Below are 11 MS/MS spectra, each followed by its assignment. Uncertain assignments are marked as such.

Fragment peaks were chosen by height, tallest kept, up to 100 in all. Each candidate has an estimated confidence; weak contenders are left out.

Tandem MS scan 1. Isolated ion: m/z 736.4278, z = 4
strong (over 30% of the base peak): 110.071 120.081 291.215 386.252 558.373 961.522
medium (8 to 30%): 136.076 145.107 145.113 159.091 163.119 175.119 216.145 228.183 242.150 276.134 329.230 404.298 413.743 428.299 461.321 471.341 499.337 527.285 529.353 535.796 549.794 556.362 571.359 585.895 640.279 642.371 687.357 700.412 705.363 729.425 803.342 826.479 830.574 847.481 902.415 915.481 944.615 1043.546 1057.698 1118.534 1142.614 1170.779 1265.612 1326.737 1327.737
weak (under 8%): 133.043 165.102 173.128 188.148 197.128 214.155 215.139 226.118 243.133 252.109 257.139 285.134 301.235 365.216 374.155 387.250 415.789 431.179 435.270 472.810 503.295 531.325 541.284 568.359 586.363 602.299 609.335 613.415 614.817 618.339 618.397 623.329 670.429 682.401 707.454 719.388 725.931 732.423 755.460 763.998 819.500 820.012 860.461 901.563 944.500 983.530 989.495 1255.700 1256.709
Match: (itraq4)-ALGISNFNHFQIERLLNK(itraq4)PGLK(itraq4) selected as M+1
Confidence in the match: fair
Other contenders: (itraq4)-ALGISNFNHFQ(deam)IERLLNK(itraq4)PGLK(itraq4), speculative
Taxon: Mus musculus
Fragment annotation (first sequence):
m/z 558.373: y4
m/z 110.071: H immonium
m/z 120.081: F immonium
m/z 291.215: y1
m/z 961.522: b8
m/z 386.252: b3
m/z 329.230: b2
m/z 499.337: b4
m/z 700.412: b6
m/z 216.145: b1
m/z 549.794: b9^2
m/z 847.481: b7
m/z 585.895: y8^2
m/z 687.357: b11^2
m/z 404.298: y2
m/z 1057.698: y7
m/z 944.615: y6
m/z 276.134: FQ internal
m/z 461.321: y3
m/z 471.341: a4
m/z 1170.779: y8
m/z 529.353: y7^2
m/z 830.574: y5
m/z 242.150: QI internal
m/z 682.401: b6-H2O
m/z 387.250: NK(itraq4) internal
m/z 301.235: a2
m/z 623.329: b10^2
m/z 285.134: HF internal
m/z 415.789: y5^2
m/z 257.139: HF-CO internal
m/z 613.415: LLNK(itraq4) internal
m/z 568.359: b5-H2O
m/z 541.284: b9-NH3^2
m/z 944.500: b8-NH3
m/z 214.155: QI-CO internal
m/z 472.810: y6^2
m/z 586.363: b5
m/z 614.817: b10-NH3^2
m/z 243.133: IE internal
m/z 252.109: NH internal
m/z 215.139: IE-CO internal

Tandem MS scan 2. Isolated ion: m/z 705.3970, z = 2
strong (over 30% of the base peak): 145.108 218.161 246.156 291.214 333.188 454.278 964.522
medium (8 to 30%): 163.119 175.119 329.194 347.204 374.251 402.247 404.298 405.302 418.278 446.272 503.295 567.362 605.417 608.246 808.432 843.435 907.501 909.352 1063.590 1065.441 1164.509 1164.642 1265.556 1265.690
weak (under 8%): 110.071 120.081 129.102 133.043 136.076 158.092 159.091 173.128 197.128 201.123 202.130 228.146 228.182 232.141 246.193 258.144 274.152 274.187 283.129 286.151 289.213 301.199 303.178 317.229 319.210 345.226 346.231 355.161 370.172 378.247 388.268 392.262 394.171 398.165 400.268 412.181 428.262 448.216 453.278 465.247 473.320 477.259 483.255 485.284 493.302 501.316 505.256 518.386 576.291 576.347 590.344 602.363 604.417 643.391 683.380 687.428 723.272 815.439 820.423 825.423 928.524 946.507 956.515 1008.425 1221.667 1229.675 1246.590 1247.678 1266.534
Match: (itraq4)-TTVGVD(-h2o)GSLYK(itraq4)
Confidence in the match: tentative
Other contenders: (itraq4)-TTVGVDGS(-h2o)LYK(itraq4), tentative
Taxon: Mus musculus
Fragment annotation (first sequence):
m/z 291.214: y1
m/z 454.278: y2
m/z 964.522: y8
m/z 218.161: a1
m/z 145.108: whole tag
m/z 246.156: b1
m/z 347.204: b2
m/z 808.432: y6
m/z 1063.590: y9
m/z 1164.642: y10
m/z 503.295: b4
m/z 418.278: a3
m/z 329.194: b2-H2O
m/z 907.501: y7
m/z 567.362: y3
m/z 446.272: b3
m/z 843.435: b8
m/z 136.076: Y immonium
m/z 825.423: b8-H2O
m/z 602.363: b5
m/z 428.262: b3-H2O
m/z 319.210: a2
m/z 173.128: TV-CO internal
m/z 946.507: y8-H2O
m/z 815.439: a8
m/z 928.524: a9
m/z 355.161: D(-h2o)GSL internal
m/z 258.144: TVG internal
m/z 956.515: b9
m/z 201.123: TV internal
m/z 485.284: b4-H2O
m/z 274.187: y1-NH3

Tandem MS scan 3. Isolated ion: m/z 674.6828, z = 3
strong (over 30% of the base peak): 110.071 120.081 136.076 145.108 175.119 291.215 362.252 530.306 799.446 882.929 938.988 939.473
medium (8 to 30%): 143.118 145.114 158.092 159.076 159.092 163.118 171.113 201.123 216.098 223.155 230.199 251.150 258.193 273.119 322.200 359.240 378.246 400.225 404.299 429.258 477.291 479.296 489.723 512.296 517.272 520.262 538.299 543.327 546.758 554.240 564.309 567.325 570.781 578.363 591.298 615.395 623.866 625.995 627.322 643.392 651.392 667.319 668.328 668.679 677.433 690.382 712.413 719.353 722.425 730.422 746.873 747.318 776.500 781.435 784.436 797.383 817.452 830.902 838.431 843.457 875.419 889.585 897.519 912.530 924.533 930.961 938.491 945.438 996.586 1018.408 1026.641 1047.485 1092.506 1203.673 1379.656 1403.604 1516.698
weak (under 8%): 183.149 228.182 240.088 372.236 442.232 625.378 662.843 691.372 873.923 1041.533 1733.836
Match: (itraq4)-LGNTISSLFGGGTSSDAK(itraq4), carrying a sodium ion in place of a proton (+21.982 Da) at an undetermined site
Confidence in the match: good
Taxon: Mus musculus
Fragment annotation:
m/z 362.252: y2
m/z 291.215: y1
m/z 120.081: F immonium
m/z 145.108: whole tag
m/z 882.929: y17^2
m/z 799.446: b7-H2O
m/z 530.306: b4
m/z 258.193: b1
m/z 817.452: b7
m/z 945.438: y9
m/z 1092.506: y10
m/z 643.392: b5
m/z 429.258: b3
m/z 512.296: b4-H2O
m/z 230.199: a1
m/z 1379.656: y13
m/z 730.422: b6
m/z 912.530: b8-H2O
m/z 273.119: GNT internal
m/z 712.413: b6-H2O
m/z 668.679: prec-H2O^3
m/z 216.098: GGT internal
m/z 746.873: y14^2
m/z 546.758: y10^2
m/z 615.395: a5
m/z 625.378: b5-H2O
m/z 873.923: y17-H2O^2

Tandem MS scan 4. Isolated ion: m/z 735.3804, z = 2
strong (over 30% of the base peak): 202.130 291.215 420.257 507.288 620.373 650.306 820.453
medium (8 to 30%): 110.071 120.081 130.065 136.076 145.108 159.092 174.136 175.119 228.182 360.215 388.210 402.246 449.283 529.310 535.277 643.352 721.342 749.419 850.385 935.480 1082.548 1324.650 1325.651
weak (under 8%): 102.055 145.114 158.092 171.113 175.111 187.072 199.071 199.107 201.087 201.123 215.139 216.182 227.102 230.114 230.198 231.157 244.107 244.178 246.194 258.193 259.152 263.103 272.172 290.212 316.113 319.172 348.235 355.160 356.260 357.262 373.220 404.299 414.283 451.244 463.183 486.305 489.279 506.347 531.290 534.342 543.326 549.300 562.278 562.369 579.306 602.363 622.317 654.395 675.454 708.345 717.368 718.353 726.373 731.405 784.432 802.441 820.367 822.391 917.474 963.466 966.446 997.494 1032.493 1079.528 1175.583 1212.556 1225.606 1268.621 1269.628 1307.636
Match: (itraq4)-GWFDAELSEK(itraq4)
Confidence in the match: firm
Mods: an iTRAQ 4-plex tag on the N-terminus and an iTRAQ 4-plex tag on K10
Elemental formula: C62[13C]6H100N14[15N]2O20
Calculated monoisotopic mass: 1468.7442 Da
Precursor error: +1.4 ppm
Matched intensity: 66%
Bonds covered: 9 of 9
Taxon: Mus musculus
Residues the ladder does not order: none
Fragment annotation:
m/z 291.215: y1
m/z 507.288: y3
m/z 650.306: b4
m/z 202.130: b1
m/z 420.257: y2
m/z 620.373: y4
m/z 820.453: y6
m/z 388.210: b2
m/z 145.108: whole tag
m/z 850.385: b6
m/z 935.480: y7
m/z 1082.548: y8
m/z 360.215: a2
m/z 159.092: W immonium
m/z 402.246: y2-H2O
m/z 535.277: b3
m/z 174.136: a1
m/z 749.419: y5
m/z 721.342: b5
m/z 120.081: F immonium
m/z 731.405: y5-H2O
m/z 963.466: b7
m/z 316.113: DAE internal
m/z 802.441: y6-H2O
m/z 822.391: a6
m/z 201.087: AE internal
m/z 602.363: y4-H2O
m/z 1032.493: b8-H2O
m/z 726.373: prec-H2O^2
m/z 917.474: y7-H2O
m/z 1269.628: y9 isotope
m/z 489.279: y3-H2O
m/z 1268.621: y9
m/z 102.055: E immonium
m/z 263.103: FD internal
m/z 201.123: LS internal
m/z 463.183: FDAE internal
m/z 187.072: DA internal

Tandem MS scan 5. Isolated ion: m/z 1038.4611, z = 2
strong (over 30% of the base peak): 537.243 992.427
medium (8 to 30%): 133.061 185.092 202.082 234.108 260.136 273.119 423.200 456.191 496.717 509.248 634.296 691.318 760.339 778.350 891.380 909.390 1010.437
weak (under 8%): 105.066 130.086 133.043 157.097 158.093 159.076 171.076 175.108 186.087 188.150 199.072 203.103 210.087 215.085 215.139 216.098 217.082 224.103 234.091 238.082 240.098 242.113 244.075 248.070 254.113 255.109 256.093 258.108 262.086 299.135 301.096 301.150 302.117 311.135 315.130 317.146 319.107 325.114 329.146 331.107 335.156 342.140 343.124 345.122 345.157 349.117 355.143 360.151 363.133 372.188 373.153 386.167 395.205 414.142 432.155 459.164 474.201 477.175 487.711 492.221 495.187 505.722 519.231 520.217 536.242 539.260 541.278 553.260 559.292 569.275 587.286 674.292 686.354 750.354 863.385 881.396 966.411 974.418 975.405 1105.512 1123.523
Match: (itraq4)-DYNPGSMTIVSNASC(cam)TTN
Confidence in the match: firm
Mods: an iTRAQ 4-plex tag on the N-terminus and carbamidomethylation on C15
Elemental formula: C81[13C]3H134N23[15N]O33S2
Calculated monoisotopic mass: 2074.9058 Da
Precursor error: +0.9 ppm
Matched intensity: 77%
Bonds covered: 13 of 17
Taxon: Mus musculus
Residues the ladder does not order: V10-S14
Fragment annotation:
m/z 537.243: b3
m/z 992.427: b8-H2O
m/z 260.136: b1
m/z 760.339: b6-H2O
m/z 509.248: a3
m/z 778.350: b6
m/z 423.200: b2
m/z 1010.437: b8
m/z 691.318: b5
m/z 273.119: SNA internal
m/z 234.108: y2
m/z 891.380: b7-H2O
m/z 133.061: y1
m/z 202.082: SN internal
m/z 909.390: b7
m/z 185.092: TT-H2O internal
m/z 634.296: b4
m/z 1105.512: b9-H2O
m/z 248.070: SC(cam) internal
m/z 203.103: TT internal
m/z 262.086: C(cam)T internal
m/z 345.122: C(cam)TT-H2O internal
m/z 474.201: PGSMT internal
m/z 242.113: PGS internal
m/z 750.354: a6
m/z 133.043: C(cam) immonium
m/z 395.205: a2
m/z 186.087: NA internal
m/z 255.109: SNA-H2O internal
m/z 217.082: y2-NH3
m/z 587.286: PGSMTI internal
m/z 372.188: VSNA internal
m/z 175.108: TT-CO internal
m/z 301.096: ASC(cam)-H2O internal
m/z 317.146: y3-H2O
m/z 1123.523: b9
m/z 674.292: b5-NH3
m/z 216.098: y2-H2O
m/z 373.153: PGSM internal
m/z 360.151: SNAS internal
m/z 881.396: a7
m/z 519.231: b3-H2O
m/z 520.217: b3-NH3
m/z 244.075: C(cam)T-H2O internal
m/z 495.187: y4
m/z 335.156: y3
m/z 234.091: C(cam)T-CO internal
m/z 159.076: AS internal
m/z 331.107: SC(cam)T-H2O internal
m/z 349.117: SC(cam)T internal
m/z 224.103: PGS-H2O internal
m/z 363.133: C(cam)TT internal
m/z 158.093: NA-CO internal
m/z 215.139: TI internal
m/z 301.150: VSN internal
m/z 319.107: ASC(cam) internal
m/z 477.175: y4-H2O

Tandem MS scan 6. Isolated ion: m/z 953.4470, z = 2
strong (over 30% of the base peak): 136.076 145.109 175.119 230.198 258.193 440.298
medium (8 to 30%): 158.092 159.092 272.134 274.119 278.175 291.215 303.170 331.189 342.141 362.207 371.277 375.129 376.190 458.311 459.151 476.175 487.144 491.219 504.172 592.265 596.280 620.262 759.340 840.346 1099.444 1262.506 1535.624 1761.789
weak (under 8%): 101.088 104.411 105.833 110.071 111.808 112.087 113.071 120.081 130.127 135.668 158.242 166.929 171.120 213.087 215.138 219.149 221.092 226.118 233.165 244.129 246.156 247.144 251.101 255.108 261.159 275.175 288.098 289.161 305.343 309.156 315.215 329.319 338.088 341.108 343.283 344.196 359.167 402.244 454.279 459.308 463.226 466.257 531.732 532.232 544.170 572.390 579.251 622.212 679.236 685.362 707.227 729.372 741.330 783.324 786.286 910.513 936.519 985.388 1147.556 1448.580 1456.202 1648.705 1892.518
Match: (itraq4)-LISWYD(-h2o)NEYGYSNR
Confidence in the match: fair
Other contenders: (itraq4)-LISWYDNE(-h2o)YGYSNR, speculative
Fragment annotation (first sequence):
m/z 145.109: whole tag
m/z 258.193: b1
m/z 175.119: y1
m/z 230.198: a1
m/z 136.076: Y immonium
m/z 440.298: b3-H2O
m/z 759.340: y6
m/z 458.311: b3
m/z 1535.624: y12
m/z 1262.506: y10
m/z 272.134: y2-NH3
m/z 504.172: YD(-h2o)NE internal
m/z 371.277: b2
m/z 159.092: W immonium
m/z 1099.444: y9
m/z 596.280: y5
m/z 375.129: YD(-h2o)N internal
m/z 158.092: y1-NH3
m/z 376.190: y3
m/z 274.119: SW internal
m/z 1648.705: y13
m/z 1147.556: b8
m/z 359.167: y3-NH3
m/z 579.251: y5-NH3
m/z 341.108: D(-h2o)NE internal
m/z 1448.580: y11
m/z 221.092: YG internal
m/z 343.283: a2
m/z 741.330: y6-H2O
m/z 985.388: y8-NH3
m/z 289.161: y2
m/z 251.101: YS internal
m/z 112.087: R-NH3 immonium

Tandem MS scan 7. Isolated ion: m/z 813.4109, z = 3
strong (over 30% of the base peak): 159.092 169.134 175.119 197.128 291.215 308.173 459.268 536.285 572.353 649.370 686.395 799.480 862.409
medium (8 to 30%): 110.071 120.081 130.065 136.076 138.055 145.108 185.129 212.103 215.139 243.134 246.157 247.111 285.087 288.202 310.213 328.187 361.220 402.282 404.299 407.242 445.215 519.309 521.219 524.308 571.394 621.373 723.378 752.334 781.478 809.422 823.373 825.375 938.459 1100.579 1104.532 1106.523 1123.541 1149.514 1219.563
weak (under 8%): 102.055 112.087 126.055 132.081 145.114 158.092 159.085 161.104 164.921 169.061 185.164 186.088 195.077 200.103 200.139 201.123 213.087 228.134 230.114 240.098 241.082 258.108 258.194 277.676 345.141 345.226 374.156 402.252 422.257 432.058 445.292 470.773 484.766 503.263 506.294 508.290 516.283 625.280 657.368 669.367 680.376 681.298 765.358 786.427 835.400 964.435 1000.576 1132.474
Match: (itraq4)-TVNLNLWDTAGQEEYDRLR selected as M+1
Confidence in the match: good
Mods: an iTRAQ 4-plex tag on the N-terminus
Elemental formula: C103[13C]3H165N30[15N]O35
Calculated monoisotopic mass: 2436.2155 Da
Matched intensity: 30%
Bonds covered: 9 of 18
Taxon: Mus musculus
Residues the ladder does not order: W7-D8, T9-R17
Fragment annotation:
m/z 159.092: W immonium
m/z 686.395: b5
m/z 799.480: b6
m/z 459.268: b3
m/z 175.119: y1
m/z 572.353: b4
m/z 145.108: whole tag
m/z 136.076: Y immonium
m/z 1123.541: b18-NH3^2
m/z 1219.563: y10-NH3
m/z 1100.579: b8
m/z 246.157: b1
m/z 212.103: TAG-H2O internal
m/z 288.202: y2
m/z 345.226: b2
m/z 669.367: b5-NH3
m/z 158.092: y1-NH3
m/z 230.114: TAG internal
m/z 345.141: DTAG internal
m/z 102.055: E immonium
m/z 112.087: R-NH3 immonium

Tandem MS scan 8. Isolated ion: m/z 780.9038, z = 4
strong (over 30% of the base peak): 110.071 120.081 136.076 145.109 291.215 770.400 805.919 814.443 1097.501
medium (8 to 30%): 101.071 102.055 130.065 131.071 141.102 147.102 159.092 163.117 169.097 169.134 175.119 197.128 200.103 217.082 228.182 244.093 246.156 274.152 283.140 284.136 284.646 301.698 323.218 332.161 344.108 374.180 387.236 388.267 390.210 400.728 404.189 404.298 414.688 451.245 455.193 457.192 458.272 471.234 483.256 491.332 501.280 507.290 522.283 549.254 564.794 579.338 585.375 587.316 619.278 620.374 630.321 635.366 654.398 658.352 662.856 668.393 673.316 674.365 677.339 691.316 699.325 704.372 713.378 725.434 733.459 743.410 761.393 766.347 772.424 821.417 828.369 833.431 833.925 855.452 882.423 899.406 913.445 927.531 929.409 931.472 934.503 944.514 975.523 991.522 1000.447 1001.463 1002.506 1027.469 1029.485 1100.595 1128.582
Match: (itraq4)-EIAEAYLGHPVTNAVITVPAYFNDSQR selected as M+1
Confidence in the match: firm
Mods: an iTRAQ 4-plex tag on the N-terminus
Elemental formula: C138[13C]3H215N36[15N]O43
Calculated monoisotopic mass: 3118.5845 Da
Matched intensity: 52%
Bonds covered: 21 of 26
Residues the ladder does not order: P10-V11, I16-V18, N23-D24, S25-Q26
Fragment annotation:
m/z 1097.501: y9
m/z 805.919: b14^2
m/z 136.076: Y immonium
m/z 110.071: H immonium
m/z 120.081: F immonium
m/z 770.400: b13^2
m/z 145.109: whole tag
m/z 658.352: b5
m/z 175.119: y1
m/z 169.134: PV-CO internal
m/z 390.210: y3
m/z 662.856: b11^2
m/z 197.128: PV internal
m/z 929.409: y7
m/z 169.097: PA internal
m/z 821.417: b6
m/z 855.452: b15^2
m/z 766.347: y6
m/z 761.393: b13-H2O^2
m/z 564.794: b9^2
m/z 1000.447: y8
m/z 587.316: b4
m/z 991.522: b8
m/z 483.256: PVTNA internal
m/z 141.102: PA-CO internal
m/z 101.071: Q immonium
m/z 458.272: b3
m/z 274.152: b1
m/z 1128.582: b9
m/z 471.234: YLGH internal
m/z 713.378: b12^2
m/z 619.278: y5
m/z 549.254: y9^2
m/z 332.161: PAY internal
m/z 934.503: b7
m/z 246.156: a1
m/z 704.372: b12-H2O^2
m/z 387.236: b2
m/z 102.055: E immonium

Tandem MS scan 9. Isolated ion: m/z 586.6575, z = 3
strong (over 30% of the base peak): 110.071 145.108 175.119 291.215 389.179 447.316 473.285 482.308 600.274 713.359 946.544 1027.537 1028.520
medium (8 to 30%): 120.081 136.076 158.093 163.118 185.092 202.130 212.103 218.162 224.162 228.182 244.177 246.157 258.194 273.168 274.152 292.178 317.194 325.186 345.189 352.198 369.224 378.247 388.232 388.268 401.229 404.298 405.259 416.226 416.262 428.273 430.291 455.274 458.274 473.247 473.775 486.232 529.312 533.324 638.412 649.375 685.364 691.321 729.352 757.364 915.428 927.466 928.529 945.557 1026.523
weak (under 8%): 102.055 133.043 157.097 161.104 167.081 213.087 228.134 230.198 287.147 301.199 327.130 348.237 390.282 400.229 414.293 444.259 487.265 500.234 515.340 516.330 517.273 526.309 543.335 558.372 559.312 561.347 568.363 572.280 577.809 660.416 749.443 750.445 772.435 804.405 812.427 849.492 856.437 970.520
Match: (itraq4)-EDPNLVPSISN(deam)K(itraq4)R
Confidence in the match: firm
Mods: an iTRAQ 4-plex tag on the N-terminus, deamidation on N11 and an iTRAQ 4-plex tag on K12
Elemental formula: C70[13C]6H128N20[15N]2O25
Calculated monoisotopic mass: 1756.9563 Da
Precursor error: -3.2 ppm
Matched intensity: 42%
Bonds covered: 10 of 12
Residues the ladder does not order: S8-I9, S10-N11
Fragment annotation:
m/z 447.316: y2
m/z 600.274: b4
m/z 389.179: b2
m/z 946.544: y7
m/z 145.108: whole tag
m/z 175.119: y1
m/z 713.359: b5
m/z 473.775: y7^2
m/z 685.364: a5
m/z 224.162: y2^2
m/z 246.157: a1
m/z 274.152: b1
m/z 325.186: PNL internal
m/z 430.291: y2-NH3
m/z 486.232: b3
m/z 649.375: y4
m/z 158.093: y1-NH3
m/z 928.529: y7-H2O
m/z 849.492: y6
m/z 812.427: b6
m/z 327.130: DPN internal
m/z 572.280: a4
m/z 102.055: E immonium
m/z 500.234: PSISN(deam) internal
m/z 772.435: PSISN(deam)K(itraq4) internal

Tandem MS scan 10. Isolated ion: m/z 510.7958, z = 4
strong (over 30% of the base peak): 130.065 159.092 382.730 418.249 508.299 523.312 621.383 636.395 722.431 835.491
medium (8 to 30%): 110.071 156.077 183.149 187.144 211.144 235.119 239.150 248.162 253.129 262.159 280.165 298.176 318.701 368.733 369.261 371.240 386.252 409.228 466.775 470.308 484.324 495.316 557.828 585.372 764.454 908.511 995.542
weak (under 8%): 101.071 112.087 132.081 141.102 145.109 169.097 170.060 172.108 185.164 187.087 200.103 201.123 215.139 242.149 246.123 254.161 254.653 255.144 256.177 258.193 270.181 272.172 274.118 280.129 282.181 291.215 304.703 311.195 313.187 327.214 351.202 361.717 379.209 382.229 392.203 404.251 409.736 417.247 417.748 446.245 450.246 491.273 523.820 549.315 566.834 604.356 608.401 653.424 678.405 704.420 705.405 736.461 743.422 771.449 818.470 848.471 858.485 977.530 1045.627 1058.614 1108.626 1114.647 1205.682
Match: (itraq4)-LQHIQAPLSWTLVRPH
Confidence in the match: firm
Mods: an iTRAQ 4-plex tag on the N-terminus
Elemental formula: C92[13C]3H150N27[15N]O22
Calculated monoisotopic mass: 2039.1550 Da
Precursor error: -0.5 ppm
Matched intensity: 82%
Bonds covered: 15 of 15
Taxon: Mus musculus
Residues the ladder does not order: none
Fragment annotation:
m/z 418.249: b6^2
m/z 159.092: W immonium
m/z 523.312: b3
m/z 382.730: b5^2
m/z 508.299: y4
m/z 621.383: y5
m/z 722.431: y6
m/z 835.491: b6
m/z 636.395: b4
m/z 764.454: b5
m/z 253.129: y2
m/z 183.149: PL-CO internal
m/z 495.316: a3
m/z 280.165: PLS-H2O internal
m/z 466.775: b7^2
m/z 386.252: b2
m/z 298.176: PLS internal
m/z 995.542: y8
m/z 409.228: y3
m/z 187.144: TL-CO internal
m/z 156.077: y1
m/z 110.071: H immonium
m/z 557.828: b9-H2O^2
m/z 211.144: PL internal
m/z 235.119: y2-H2O
m/z 369.261: LVR internal
m/z 262.159: b3^2
m/z 908.511: y7
m/z 470.308: TLVR internal
m/z 318.701: b4^2
m/z 256.177: VR internal
m/z 608.401: a4
m/z 311.195: y5^2
m/z 392.203: y3-NH3
m/z 254.161: RP internal
m/z 246.123: SW-CO internal
m/z 101.071: Q immonium
m/z 215.139: TL internal
m/z 409.736: b6-NH3^2
m/z 1114.647: b9-H2O
m/z 169.097: AP internal
m/z 200.103: QA internal
m/z 274.118: SW internal
m/z 379.209: QHI internal
m/z 201.123: LS internal
m/z 491.273: y4-NH3
m/z 566.834: b9^2
m/z 242.149: IQ internal
m/z 705.405: y6-NH3
m/z 258.193: b1
m/z 172.108: QA-CO internal
m/z 141.102: AP-CO internal
m/z 446.245: y7-NH3^2
m/z 604.356: y5-NH3
m/z 1108.626: y9
m/z 704.420: y6-H2O
m/z 145.109: whole tag
m/z 977.530: y8-H2O
m/z 361.717: y6^2
m/z 1205.682: y10
m/z 818.470: b6-NH3
m/z 254.653: y4^2
m/z 313.187: IQA internal
m/z 1045.627: b8
m/z 736.461: a5
m/z 450.246: HIQA internal
m/z 112.087: R-NH3 immonium
m/z 282.181: APL internal

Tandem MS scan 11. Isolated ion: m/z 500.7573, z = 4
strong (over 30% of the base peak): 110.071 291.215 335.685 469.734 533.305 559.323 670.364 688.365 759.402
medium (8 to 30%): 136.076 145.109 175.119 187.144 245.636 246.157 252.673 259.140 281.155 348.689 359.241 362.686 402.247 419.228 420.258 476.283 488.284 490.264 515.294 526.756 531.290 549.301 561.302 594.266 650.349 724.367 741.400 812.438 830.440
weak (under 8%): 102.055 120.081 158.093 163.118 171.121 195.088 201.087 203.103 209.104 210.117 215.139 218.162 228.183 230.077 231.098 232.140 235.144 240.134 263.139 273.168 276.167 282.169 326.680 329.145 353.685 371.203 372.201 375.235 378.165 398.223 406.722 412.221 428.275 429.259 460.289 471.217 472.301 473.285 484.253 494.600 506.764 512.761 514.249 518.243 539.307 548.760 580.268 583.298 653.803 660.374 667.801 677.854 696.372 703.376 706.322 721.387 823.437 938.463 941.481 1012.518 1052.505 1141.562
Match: (itraq4)-HHAAYVN(deam)NLNATEEK(itraq4)
Confidence in the match: firm
Mods: an iTRAQ 4-plex tag on the N-terminus, deamidation on N7 and an iTRAQ 4-plex tag on K15
Elemental formula: C81[13C]6H134N24[15N]2O28
Calculated monoisotopic mass: 1999.0003 Da
Precursor error: -0.1 ppm
Matched intensity: 49%
Bonds covered: 14 of 14
Taxon: Mus musculus
Residues the ladder does not order: none
Fragment annotation:
m/z 533.305: a4
m/z 110.071: H immonium
m/z 291.215: y1
m/z 469.734: b7^2
m/z 561.302: b4
m/z 420.258: y2
m/z 362.686: b5^2
m/z 526.756: b8^2
m/z 281.155: b4^2
m/z 549.301: y3
m/z 724.367: b5
m/z 136.076: Y immonium
m/z 650.349: y4
m/z 402.247: y2-H2O
m/z 245.636: b3^2
m/z 419.228: b2
m/z 531.290: y3-H2O
m/z 145.109: whole tag
m/z 490.264: b3
m/z 102.055: E immonium
m/z 938.463: b7
m/z 412.221: b6^2
m/z 721.387: y5
m/z 210.117: b2^2
m/z 353.685: b5-H2O^2
m/z 1052.505: b8
m/z 329.145: VN(deam)N internal
m/z 282.169: b1
m/z 518.243: b8-NH3^2
m/z 583.298: b9^2
m/z 703.376: y5-H2O
m/z 823.437: b6
m/z 696.372: a5
m/z 378.165: YVN(deam) internal

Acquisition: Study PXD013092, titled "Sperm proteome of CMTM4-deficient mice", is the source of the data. In terms of species, the sample is from Mus musculus. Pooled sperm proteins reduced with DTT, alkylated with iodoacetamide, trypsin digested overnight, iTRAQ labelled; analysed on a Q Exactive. Experimental condition: material: sperm; itraq mix: Cmtm4 knockout and wild type. Enzymatic digestion was performed using trypsin. Measurements were performed with Q Exactive as the instrument.